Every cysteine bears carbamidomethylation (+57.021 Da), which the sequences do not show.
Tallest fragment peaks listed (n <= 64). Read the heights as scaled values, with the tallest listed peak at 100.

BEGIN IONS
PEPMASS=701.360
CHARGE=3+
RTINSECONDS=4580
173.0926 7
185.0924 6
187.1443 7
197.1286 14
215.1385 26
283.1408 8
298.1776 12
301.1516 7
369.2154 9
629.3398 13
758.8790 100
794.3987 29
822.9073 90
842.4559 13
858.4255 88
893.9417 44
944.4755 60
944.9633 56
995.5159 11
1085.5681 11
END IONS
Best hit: LTTAAGAPVVDNQNVQTAGPR + a sodium ion in place of a proton (+21.982 Da) (site open) (tentative, 40%); alternatively other (tentative, 60%)
Marked peaks:
- int. TA, 173.0926
- a2, 187.1443
- b2-18, 197.1286
- b2, 215.1385
- int. QTA-18, 283.1408
- b3-18, 298.1776
- int. QTA, 301.1516
- b4-18, 369.2154
- y6, 629.3398
- y14^2, 758.8790
- y15^2, 794.3987
- y16^2, 822.9073
- y8, 842.4559
- y17^2, 858.4255
- y18^2, 893.9417
- y19^2, 944.4755

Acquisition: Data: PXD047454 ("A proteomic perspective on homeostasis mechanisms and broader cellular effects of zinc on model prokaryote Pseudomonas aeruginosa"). The biological source of the sample is Pseudomonas aeruginosa PAO1. The sample: material: cells; medium: M9 minimal medium; time: 16 h (mid-log phase). Cleaved with trypsin. Acquisition instrument: Q Exactive.